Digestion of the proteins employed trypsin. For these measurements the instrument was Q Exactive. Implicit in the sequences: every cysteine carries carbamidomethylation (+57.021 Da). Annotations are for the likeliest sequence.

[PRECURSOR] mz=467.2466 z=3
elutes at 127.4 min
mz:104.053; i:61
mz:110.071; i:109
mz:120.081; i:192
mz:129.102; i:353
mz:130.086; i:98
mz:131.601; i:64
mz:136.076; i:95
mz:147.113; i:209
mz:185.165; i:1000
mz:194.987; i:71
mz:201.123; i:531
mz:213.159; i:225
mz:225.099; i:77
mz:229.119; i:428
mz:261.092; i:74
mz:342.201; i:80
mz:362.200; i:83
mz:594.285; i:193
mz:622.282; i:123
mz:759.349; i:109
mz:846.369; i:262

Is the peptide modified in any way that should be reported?
None to report.

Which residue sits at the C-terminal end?
Lysine [K].

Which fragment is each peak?
y1 +K at 147.113, y3 +SQ at 362.200, y5 +ME at 622.282, y6 +H at 759.349, y7 +S at 846.369, y10++ +DLI at 594.285, b2 +VL at 213.159, y1-H2O at 129.102, y1-NH3 at 130.086, a2 at 185.165, internal-IS at 201.123, internal-SH at 225.099, internal-LDL at 342.201, immonium M at 104.053, immonium H at 110.071

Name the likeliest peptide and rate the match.
VLDLISHMESQK
Chance of being right: 99%

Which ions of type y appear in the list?
y1, y3, y5, y6, y7 and y10.

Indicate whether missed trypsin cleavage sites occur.
None present.

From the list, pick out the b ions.
b2.